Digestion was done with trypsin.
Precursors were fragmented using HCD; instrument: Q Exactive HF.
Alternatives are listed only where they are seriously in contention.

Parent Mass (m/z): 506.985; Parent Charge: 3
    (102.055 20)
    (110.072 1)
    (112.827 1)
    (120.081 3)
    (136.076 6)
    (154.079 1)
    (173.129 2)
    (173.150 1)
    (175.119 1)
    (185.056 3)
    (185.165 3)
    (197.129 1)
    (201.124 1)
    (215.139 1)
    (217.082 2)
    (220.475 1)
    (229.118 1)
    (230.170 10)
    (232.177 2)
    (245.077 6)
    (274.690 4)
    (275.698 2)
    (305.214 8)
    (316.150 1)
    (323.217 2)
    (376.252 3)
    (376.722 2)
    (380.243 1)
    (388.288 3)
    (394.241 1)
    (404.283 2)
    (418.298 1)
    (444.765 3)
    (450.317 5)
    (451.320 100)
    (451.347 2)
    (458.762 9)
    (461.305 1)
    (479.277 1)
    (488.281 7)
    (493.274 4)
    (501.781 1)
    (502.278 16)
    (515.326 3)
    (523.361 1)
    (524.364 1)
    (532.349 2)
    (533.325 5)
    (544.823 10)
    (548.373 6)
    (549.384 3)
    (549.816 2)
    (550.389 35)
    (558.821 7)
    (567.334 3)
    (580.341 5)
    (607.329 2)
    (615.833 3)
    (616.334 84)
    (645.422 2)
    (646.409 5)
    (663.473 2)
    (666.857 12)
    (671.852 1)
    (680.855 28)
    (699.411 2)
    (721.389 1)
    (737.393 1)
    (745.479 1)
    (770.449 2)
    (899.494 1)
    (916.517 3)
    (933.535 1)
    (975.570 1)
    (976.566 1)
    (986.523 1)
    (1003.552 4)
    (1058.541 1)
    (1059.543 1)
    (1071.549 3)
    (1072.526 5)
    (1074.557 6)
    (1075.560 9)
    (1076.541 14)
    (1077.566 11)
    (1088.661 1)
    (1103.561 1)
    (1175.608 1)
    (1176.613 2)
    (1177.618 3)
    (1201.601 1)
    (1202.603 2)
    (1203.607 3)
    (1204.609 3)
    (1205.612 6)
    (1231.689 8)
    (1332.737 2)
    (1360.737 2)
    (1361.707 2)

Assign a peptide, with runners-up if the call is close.
(+304.21)-VELVEPPK(+304.21)
Match confidence: very strong

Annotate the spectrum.
102.055 -> imm(E) | 274.690 -> y2++ | 305.214 -> cleaved tag | 323.217 -> y3++ | 404.283 -> b1 | 451.320 -> y1 | 533.325 -> b2 | 548.373 -> y2 | 645.422 -> y3 | 646.409 -> b3 | 745.479 -> b4

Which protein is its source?
Methionine--tRNA ligase, cytoplasmic (At4g13780, Q9SVN5), residues 722 to 729 (shared; other genes: 4).